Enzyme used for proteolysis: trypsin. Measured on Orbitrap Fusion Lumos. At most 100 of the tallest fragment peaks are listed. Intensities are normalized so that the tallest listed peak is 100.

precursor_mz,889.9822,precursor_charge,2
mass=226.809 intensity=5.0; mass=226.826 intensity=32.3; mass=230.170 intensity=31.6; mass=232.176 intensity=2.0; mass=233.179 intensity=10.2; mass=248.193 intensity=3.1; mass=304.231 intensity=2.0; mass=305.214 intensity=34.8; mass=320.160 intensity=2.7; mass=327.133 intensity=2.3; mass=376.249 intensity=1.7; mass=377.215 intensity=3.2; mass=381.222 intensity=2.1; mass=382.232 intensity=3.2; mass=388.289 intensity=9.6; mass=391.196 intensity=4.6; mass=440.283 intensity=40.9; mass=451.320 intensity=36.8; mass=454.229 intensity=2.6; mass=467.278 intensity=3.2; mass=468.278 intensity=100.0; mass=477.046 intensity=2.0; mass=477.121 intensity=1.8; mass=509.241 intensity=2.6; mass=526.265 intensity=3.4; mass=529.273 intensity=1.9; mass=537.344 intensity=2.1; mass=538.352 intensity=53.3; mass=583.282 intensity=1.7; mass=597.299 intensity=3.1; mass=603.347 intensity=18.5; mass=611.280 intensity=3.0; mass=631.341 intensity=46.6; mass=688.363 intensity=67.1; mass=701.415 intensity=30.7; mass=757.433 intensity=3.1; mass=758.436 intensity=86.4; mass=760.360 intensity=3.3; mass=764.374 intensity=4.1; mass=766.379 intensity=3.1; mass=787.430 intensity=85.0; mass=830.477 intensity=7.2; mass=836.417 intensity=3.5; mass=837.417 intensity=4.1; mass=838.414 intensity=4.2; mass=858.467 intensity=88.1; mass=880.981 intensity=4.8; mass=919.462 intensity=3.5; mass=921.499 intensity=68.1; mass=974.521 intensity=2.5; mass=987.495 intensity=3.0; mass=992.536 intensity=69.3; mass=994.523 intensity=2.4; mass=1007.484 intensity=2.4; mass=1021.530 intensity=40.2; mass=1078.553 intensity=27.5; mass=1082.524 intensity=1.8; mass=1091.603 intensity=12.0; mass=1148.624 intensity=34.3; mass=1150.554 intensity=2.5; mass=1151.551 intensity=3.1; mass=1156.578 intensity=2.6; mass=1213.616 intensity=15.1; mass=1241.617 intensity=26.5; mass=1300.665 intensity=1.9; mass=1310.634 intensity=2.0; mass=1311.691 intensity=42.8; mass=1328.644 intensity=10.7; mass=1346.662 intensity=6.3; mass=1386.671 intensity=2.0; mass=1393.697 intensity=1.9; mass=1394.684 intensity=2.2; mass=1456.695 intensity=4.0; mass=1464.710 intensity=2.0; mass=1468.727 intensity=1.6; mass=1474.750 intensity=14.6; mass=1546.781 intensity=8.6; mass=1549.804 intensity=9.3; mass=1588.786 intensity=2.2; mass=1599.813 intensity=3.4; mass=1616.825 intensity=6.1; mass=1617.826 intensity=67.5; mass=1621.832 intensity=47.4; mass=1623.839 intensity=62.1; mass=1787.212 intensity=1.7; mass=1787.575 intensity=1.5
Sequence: [TMTpro]-YYGVAYGYSK[TMTpro]
Conf.: 99%
PTMs: a TMTpro tag on the N-terminus and a TMTpro tag on K10 | Calculated monoisotopic mass: 1777.9536 Da | Error: -2.1 ppm | Bonds covered: 9 of 9 | Neutral mass: 1777.950 Da | Order taken from the database: none
Fragment annotation: 305.214 intact tag | 320.160 YGV internal | 391.196 YGVA internal | 440.283 a(1) | 451.320 y(1) | 468.278 b(1) | 538.352 y(2) | 603.347 a(2) | 631.341 b(2) | 688.363 b(3) | 701.415 y(3) | 758.436 y(4) | 787.430 b(4) | 830.477 a(5) | 858.467 b(5) | 880.981 precursor-H2O 2+ | 921.499 y(5) | 974.521 y(6)-H2O | 992.536 y(6) | 1021.530 b(6) | 1078.553 b(7) | 1091.603 y(7) | 1148.624 y(8) | 1213.616 a(8) | 1241.617 b(8) | 1310.634 b(9)-H2O | 1311.691 y(9) | 1328.644 b(9)